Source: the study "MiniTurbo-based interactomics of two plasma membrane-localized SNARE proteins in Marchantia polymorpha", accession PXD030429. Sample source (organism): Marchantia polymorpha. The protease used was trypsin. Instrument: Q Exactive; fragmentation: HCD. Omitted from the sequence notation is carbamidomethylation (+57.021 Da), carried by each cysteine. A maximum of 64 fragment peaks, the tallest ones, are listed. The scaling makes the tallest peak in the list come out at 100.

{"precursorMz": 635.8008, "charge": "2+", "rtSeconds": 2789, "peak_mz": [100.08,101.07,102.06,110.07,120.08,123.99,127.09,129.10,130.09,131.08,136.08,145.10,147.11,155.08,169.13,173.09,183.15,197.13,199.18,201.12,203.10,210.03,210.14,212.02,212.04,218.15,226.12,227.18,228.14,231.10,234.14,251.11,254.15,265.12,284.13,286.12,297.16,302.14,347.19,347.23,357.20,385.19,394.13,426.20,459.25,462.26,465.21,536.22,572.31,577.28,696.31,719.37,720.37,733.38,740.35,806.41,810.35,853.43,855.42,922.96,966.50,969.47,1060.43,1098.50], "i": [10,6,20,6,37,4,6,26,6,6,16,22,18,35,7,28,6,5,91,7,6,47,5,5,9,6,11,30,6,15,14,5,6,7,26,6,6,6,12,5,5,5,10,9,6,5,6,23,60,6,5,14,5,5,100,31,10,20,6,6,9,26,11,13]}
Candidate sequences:
1. ATEYSFPQAEK (98%)
Monoisotopic mass: 1269.5877 Da
Share of listed intensity explained: 42%
Bonds covered: 7 of 10
Residues whose order the peaks leave open: A1-T2, P7-Q8, A9-E10
Peaks accounted for:
572.31  y(5)
120.08  imm. F
155.08  b(2)-18
806.41  y(7)
173.09  b(2)
284.13  b(3)-18
129.10  y(1)-18
969.47  y(8)
145.10  a(2)
102.06  imm. E
147.11  y(1)
136.08  imm. Y
719.37  y(6)
347.19  y(3)
426.20  int. PQAE
297.16  int. PQA
101.07  imm. Q
130.09  y(1)-17
302.14  b(3)
465.21  b(4)